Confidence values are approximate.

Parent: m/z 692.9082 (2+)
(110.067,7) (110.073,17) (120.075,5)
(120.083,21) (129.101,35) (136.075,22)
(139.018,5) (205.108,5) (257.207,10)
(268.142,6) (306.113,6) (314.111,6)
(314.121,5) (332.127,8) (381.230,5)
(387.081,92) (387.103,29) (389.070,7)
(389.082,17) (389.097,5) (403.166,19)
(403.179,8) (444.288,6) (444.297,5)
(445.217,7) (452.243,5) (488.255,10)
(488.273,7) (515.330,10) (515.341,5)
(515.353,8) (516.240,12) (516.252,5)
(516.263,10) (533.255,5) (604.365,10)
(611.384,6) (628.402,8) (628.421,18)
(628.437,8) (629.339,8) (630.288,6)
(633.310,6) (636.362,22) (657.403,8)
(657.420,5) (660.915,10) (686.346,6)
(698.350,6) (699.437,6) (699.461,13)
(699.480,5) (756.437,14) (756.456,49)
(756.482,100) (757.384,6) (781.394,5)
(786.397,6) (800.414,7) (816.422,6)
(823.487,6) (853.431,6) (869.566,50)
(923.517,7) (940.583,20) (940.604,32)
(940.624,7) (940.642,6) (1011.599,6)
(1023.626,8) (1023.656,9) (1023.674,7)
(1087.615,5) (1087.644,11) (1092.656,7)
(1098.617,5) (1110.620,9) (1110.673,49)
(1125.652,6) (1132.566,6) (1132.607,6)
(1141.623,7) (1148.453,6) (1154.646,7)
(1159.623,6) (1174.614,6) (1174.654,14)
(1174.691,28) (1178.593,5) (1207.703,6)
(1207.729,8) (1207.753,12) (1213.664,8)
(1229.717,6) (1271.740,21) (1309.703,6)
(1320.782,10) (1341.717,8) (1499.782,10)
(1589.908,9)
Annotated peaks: 444.297 = y4; 515.330 = y5; 628.421 = y6; 699.461 = y7; 756.482 = y8; 869.566 = y9; 940.604 = y10; 1087.644 = y11; 1174.654 = y12; 1271.740 = y13; 636.362 = y13++; 445.217 = b4; 516.252 = b5; 629.339 = b6; 757.384 = b8; 1154.646 = b12; 611.384 = y6-NH3; 1110.673 = y12-CH4SO; 1207.729 = y13-CH4SO; 604.365 = y13-CH4SO++; 923.517 = b10-H2O; 488.255 = a5; 660.915 = prec-CH4SO++; 306.113 = SM(+15.99)A internal; 314.121 = PSM(+15.99)-H2O internal; 332.127 = PSM(+15.99) internal; 403.166 = PSM(+15.99)A internal
Top candidate: IPSM(+15.99)AIGAIAGRIV
Match confidence: 99%
Mods: oxidation on M4; Calculated monoisotopic mass: 1383.7908 Da; Precursor error: +8.0 ppm; Matched intensity: 38%; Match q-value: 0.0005; Protein's organism: Homo sapiens; Measured neutral mass: 1383.802 Da

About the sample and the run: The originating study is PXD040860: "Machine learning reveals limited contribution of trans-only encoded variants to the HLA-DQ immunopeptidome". Sample organism: Homo sapiens. Recorded for this sample: run type: fraction series; strain: IHW09090; material: HLA-homozygous B lymphoblastoid cells; medium: RPMI with 15% fetal bovine serum and sodium pyruvate; extract: HLA-DQ-bound peptides (SPVL3 antibody affinity eluate); fraction: RP-HPLC fraction 25. There was no protease digestion in this experiment. The experiment used TripleTOF 5600 as its mass spectrometer.